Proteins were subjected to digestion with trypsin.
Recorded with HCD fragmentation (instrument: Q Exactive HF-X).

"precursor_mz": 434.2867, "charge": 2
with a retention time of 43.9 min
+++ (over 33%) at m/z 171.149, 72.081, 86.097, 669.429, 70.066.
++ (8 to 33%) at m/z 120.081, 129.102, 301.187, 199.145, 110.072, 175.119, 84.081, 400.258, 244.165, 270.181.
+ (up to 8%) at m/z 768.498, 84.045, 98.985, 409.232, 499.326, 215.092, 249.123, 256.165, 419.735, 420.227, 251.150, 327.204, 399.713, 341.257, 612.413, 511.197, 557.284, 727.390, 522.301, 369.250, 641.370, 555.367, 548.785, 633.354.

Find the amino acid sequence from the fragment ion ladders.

The neutral mass calculated from the precursor m/z 434.2867 and charge 2+ is 866.559 Da.

We read the y series from the C-terminus, starting from water plus a proton (19.018):
y2 244.165: +225.147 = a gap, perhaps K + P
y3 301.187: +57.022 = G
y4 400.258: +99.071 = V
y5 499.326: +99.068 = V
y6 612.413: +113.087 = L/I
y7 669.429: +57.016 = G
y8 768.498: +99.069 = V
Spacing between the final y ion and MH+: 99.07 = V

b ladder, starting at 1.007 for a proton, read from the N-terminus:
b2 199.145: +198.138 = perhaps V + V
b3 256.165: +57.020 = G
b4 369.250: +113.085 = L/I

These singly charged ions give only part of the sequence: VVGLVVG<225.147>. L is written for L/I.

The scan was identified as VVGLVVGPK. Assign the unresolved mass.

The gap of 225.147 is PK, calculated 225.148.
Peptide mass: 866.559 Da (calculated).

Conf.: 0.99
Fragment annotation: {"imm P": 70.066, "imm V": 72.081, "imm K-NH3": 84.081, "imm L/I": 86.097, "y(1)-H2O": 129.102, "a(2)": 171.149, "b(2)": 199.145, "y(2)": 244.165, "b(3)": 256.165, "int. VGL": 270.181, "y(3)": 301.187, "a(4)": 341.257, "b(4)": 369.250, "y(4)": 400.258, "y(5)": 499.326, "y(6)": 612.413, "y(7)": 669.429, "y(8)": 768.498}